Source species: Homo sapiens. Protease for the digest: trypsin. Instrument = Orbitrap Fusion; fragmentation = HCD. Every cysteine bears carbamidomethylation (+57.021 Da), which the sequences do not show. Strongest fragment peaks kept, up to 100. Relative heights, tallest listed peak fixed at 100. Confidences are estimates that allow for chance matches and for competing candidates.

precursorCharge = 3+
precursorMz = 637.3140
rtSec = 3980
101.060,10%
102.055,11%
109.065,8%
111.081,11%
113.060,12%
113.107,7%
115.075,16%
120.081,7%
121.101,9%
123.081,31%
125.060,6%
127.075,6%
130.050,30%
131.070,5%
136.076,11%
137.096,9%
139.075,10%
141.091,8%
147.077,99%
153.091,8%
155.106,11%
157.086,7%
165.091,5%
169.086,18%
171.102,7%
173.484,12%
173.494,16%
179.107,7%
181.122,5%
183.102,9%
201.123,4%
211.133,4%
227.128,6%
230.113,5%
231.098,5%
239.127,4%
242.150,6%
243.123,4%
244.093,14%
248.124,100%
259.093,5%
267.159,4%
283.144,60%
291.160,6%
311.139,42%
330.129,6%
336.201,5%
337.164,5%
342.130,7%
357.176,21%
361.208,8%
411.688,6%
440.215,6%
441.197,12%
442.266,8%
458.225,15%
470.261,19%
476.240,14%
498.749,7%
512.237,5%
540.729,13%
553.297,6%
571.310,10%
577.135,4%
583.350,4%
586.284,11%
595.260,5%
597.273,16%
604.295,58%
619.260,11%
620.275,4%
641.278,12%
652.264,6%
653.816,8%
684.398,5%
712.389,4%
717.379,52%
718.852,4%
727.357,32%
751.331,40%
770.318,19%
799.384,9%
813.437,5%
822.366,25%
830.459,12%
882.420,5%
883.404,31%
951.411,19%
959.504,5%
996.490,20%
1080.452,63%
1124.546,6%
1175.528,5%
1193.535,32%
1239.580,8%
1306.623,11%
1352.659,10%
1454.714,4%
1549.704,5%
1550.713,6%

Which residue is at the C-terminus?
Q, glutamine.

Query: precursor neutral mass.
Neutral mass = 3 × (m/z − 1.00728) = 1908.920 Da.

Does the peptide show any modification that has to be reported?
No modifications to list.

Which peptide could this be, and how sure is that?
{"FYPEDVAEELIQDITQ": "probable, 90%"}

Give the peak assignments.
imm. E 102.055 | imm. F 120.081 | y1-NH3 130.050 | imm. Y 136.076 | y1 147.077 | y2-H2O 230.113 | y2-NH3 231.098 | IQ internal 242.150 | QD internal 244.093 | y2 248.124 | EE internal 259.093 | a2 283.144 | b2 311.139 | AEE internal 330.129 | PED internal 342.130 | IQD internal 357.176 | y3 361.208 | PEDV internal 441.197 | y4-H2O 458.225 | LIQD internal 470.261 | y4 476.240 | PEDVA internal 512.237 | y5-H2O 586.284 | y5 604.295 | PEDVAE internal 641.278 | b5 652.264 | y6 717.379 | b6 751.331 | y7-NH3 813.437 | b7 822.366 | y7 830.459 | b8 951.411 | y8 959.504 | b9 1080.452 | b10-H2O 1175.528 | b10 1193.535 | b11 1306.623 | b13 1549.704 | b13 iso1 1550.713

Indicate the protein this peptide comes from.
Ezrin (EZR, P15311), residues 84 to 99.

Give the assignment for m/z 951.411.
The signal at m/z 951.411 is annotated b8: the first 8 residues (FYPEDVAE), charge 1+.

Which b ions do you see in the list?
b2, b5, b6, b7, b8, b9, b10, b11 and b13.